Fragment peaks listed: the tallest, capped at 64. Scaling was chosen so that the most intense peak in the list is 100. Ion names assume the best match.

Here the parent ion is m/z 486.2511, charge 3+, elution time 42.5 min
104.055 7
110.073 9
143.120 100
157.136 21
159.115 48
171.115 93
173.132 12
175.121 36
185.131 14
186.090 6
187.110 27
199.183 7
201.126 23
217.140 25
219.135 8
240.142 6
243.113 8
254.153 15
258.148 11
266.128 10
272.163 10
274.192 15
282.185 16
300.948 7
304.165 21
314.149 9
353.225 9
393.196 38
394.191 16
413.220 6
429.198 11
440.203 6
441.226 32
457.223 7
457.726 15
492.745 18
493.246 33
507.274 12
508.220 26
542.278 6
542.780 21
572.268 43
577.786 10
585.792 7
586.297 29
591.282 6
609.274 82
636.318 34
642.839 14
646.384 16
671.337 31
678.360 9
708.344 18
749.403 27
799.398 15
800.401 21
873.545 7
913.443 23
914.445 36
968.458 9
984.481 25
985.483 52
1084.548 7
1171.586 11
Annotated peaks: y5+ (609.274); y3+ (393.196); y1+ (175.121); b6+ (636.318); b7+ (749.403); y4+ (508.220); y6+ (708.344); b4+ (394.191); b5+ (507.274); b3+ (266.128); imm H (110.073); imm M (104.055)
Putative peptide: GAHQLELVTDSMR
Confidence in the match: very strong, 99%
PTMs: none | Theoretical neutral mass: 1455.7140 Da | Precursor error: +12.0 ppm | Matched intensity: 23% | Bonds covered: 9 of 12 | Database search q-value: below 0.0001 | Measured neutral mass: 1455.731 Da

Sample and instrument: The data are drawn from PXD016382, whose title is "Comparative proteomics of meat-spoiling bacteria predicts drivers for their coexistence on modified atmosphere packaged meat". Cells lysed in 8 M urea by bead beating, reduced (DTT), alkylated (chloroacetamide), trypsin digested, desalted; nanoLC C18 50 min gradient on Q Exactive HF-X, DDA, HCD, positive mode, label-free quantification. Sample details: material: bacterial cells; medium: meat simulation medium; time: exponential growth phase. Digested with trypsin. Acquisition details: instrument Q Exactive HF-X, fragmentation HCD.